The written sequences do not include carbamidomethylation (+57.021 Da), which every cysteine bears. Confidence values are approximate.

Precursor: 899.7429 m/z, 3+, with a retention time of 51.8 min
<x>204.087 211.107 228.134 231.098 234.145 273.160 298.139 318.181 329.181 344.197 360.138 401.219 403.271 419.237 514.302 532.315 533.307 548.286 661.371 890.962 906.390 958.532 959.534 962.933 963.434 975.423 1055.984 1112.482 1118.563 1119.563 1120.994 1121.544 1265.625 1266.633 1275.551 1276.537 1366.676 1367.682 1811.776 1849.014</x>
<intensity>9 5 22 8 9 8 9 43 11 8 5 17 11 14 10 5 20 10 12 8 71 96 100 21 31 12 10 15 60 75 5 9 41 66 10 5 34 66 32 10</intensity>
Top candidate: LNTEESVIPFEYYHFDFCTASK (0.90)
PTMs: only the fixed ones | Molecular formula: C124H173N27O39S | Calculated mass: 2696.2105 Da | Precursor error: -1.3 ppm | Source protein: Transmembrane 9 superfamily member (NEZAVI_LOCUS819, A0A9P0DYZ5) | Residues: 60-81 | Organism: Nezara viridula | Precursor neutral mass: 2696.207 Da | Residues the ladder does not order: L1-N2, S6-V7, P9-Y12, F15-A20, S21-K22
Fragment annotation: 211.107 [b2-NH3]; 228.134 [b2]; 234.145 [y2]; 329.181 [b3]; 360.138 [TEE internal]; 906.390 [y14^2]; 962.933 [y15^2]; 963.434 [y15^2 iso1]; 975.423 [y8]; 1055.984 [y17^2]; 1112.482 [y9]; 1275.551 [y10]; 1811.776 [y14]
Probable co-eluting peptide: LGFLTFCPTNLGTTVR (2+), giving 318.181 [b3]; 532.315 [b5]; 533.307 [y5]; 958.532 [y9]; 1118.563 [y10]; 1265.625 [y11]; 1366.676 [y12]

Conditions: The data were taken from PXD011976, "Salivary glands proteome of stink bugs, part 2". This one is from Nezara viridula. Sample details: material: salivary glands; sex and stage: mature female; extract: soluble protein extract, trypsin digest. Enzyme: trypsin. The instrument in this experiment was Q Exactive Plus.